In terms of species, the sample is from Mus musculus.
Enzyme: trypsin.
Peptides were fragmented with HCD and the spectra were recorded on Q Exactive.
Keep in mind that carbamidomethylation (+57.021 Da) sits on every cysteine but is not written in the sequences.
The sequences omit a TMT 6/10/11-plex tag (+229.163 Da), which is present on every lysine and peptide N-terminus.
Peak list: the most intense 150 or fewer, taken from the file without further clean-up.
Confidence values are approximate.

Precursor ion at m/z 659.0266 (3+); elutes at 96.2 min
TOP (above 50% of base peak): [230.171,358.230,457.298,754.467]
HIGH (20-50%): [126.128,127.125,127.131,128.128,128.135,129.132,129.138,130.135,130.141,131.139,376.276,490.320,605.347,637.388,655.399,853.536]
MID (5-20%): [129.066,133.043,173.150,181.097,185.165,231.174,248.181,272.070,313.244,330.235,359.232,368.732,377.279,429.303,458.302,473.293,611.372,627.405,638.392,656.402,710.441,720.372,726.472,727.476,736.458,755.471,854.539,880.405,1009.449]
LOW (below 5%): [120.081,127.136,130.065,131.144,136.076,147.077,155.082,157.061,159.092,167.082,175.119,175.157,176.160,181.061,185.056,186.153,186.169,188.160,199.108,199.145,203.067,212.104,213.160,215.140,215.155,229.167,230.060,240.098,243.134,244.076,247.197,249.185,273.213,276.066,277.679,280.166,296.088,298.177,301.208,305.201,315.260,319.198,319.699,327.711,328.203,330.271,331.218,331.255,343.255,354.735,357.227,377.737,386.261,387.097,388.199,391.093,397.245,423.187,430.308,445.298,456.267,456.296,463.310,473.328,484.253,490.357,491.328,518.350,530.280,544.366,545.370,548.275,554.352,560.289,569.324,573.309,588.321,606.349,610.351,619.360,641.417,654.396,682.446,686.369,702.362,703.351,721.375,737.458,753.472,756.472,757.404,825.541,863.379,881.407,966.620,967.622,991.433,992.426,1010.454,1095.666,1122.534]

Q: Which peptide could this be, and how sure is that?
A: QVPTVVIECDDNK (firm)

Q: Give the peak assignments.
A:
126.128  tag reporter
127.125  tag reporter
127.131  tag reporter
127.136  tag reporter
128.128  tag reporter
128.135  tag reporter
129.132  tag reporter
129.138  tag reporter
130.135  tag reporter
130.141  tag reporter
131.139  tag reporter
131.144  tag reporter
133.043  imm. C(cam)
181.097  internal PT-H2O
185.165  internal VI-CO
186.169  internal VI-CO iso1
199.108  internal PT
199.145  internal VV
213.160  internal VI
215.140  internal IE-CO
230.171  tag ion
231.174  tag ion iso1
243.134  internal IE
276.066  internal CD
280.166  internal VPT-H2O
298.177  internal VPT
330.235  a1
358.230  b1
359.232  b1 iso1
376.276  y1
377.279  y1 iso1
391.093  internal CDD
397.245  internal VPTV
429.303  a2
430.308  a2 iso1
457.298  b2
458.302  b2 iso1
473.293  y2-NH3
490.320  y2
491.328  y2 iso1
554.352  b3
588.321  y3-NH3
605.347  y3
606.349  y3 iso1
627.405  a4
637.388  b4-H2O
638.392  b4-H2O iso1
655.399  b4
656.402  b4 iso1
702.362  y4-H2O
703.351  y4-NH3
720.372  y4
721.375  y4 iso1
726.472  a5
727.476  a5 iso1
736.458  b5-H2O
737.458  b5-H2O iso1
754.467  b5
755.471  b5 iso1
756.472  b5 iso2
825.541  a6
853.536  b6
854.539  b6 iso1
863.379  y5-NH3
880.405  y5
881.407  y5 iso1
966.620  b7
967.622  b7 iso1
991.433  y6-H2O
1009.449  y6
1010.454  y6 iso1
1095.666  b8
1122.534  y7